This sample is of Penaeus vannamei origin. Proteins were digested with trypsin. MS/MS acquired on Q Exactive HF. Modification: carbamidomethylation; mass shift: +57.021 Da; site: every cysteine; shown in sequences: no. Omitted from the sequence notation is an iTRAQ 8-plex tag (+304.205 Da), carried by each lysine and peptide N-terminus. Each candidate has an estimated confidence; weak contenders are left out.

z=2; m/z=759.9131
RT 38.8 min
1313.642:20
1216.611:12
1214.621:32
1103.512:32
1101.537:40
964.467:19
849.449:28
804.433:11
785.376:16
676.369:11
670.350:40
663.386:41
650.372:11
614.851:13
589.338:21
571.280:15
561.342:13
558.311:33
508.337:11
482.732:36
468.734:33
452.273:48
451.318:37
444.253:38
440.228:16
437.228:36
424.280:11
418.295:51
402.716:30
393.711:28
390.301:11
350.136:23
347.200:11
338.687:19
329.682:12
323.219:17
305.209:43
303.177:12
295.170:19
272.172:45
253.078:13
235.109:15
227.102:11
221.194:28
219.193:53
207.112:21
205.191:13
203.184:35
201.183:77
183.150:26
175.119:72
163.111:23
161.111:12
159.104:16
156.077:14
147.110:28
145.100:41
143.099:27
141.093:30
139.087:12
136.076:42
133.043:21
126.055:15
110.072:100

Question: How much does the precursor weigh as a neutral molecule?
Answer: Applying (m/z − 1.00728) × 2 yields 1517.812 Da.

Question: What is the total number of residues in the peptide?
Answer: It contains 10 residues.

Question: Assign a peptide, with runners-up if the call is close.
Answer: IHDADFLVER
Posterior probability: 0.99

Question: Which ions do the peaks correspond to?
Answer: imm. H at 110.072, y1 at 175.119, a1 at 390.301, b1 at 418.295, y5 at 663.386, y7 at 849.449, y8 at 964.467, y9 at 1101.537

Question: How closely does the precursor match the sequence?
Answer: Error -1.9 ppm vs. calculated m/z 759.9145.

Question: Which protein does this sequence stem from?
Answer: Aspartate--tRNA ligase, cytoplasmic (C7M84_003516, A0A3R7PNN1), residues 350 to 359.